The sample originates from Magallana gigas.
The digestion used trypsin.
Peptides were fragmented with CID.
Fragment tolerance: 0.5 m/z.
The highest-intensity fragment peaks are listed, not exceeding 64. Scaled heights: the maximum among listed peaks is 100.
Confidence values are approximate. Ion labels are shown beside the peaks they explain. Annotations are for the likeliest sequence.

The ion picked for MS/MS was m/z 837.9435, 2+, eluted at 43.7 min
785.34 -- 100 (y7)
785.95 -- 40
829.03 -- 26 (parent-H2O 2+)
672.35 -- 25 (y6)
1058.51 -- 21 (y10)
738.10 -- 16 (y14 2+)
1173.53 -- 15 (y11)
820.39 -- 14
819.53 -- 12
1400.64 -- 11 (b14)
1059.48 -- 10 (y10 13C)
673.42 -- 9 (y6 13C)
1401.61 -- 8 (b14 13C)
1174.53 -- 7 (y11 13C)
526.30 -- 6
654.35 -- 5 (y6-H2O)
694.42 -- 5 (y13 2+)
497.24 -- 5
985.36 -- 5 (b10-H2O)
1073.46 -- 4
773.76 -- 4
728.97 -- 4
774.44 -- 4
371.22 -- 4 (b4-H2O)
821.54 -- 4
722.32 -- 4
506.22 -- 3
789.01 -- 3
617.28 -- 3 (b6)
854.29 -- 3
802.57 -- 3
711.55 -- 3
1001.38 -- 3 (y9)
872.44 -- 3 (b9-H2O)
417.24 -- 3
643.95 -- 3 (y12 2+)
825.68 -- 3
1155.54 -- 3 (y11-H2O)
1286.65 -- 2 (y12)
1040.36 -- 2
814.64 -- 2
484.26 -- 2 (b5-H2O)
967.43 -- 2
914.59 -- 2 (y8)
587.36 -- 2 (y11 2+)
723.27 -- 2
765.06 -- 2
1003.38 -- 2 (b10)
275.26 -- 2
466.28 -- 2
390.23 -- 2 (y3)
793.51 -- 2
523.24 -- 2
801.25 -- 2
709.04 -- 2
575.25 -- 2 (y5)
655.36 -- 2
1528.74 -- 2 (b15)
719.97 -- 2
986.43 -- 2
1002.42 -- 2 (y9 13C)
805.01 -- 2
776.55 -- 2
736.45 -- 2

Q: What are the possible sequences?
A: SISTIDGSELPGKDKK
Estimated confidence: fairly high, 90%

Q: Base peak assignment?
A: The peak at m/z 785.34 comes from y7, that is, the last 7 residues (LPGKDKK), charge 1+.

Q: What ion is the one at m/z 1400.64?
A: The ion b14 gives the peak at m/z 1400.64; it corresponds to the first 14 residues (SISTIDGSELPGKD), charge 1+.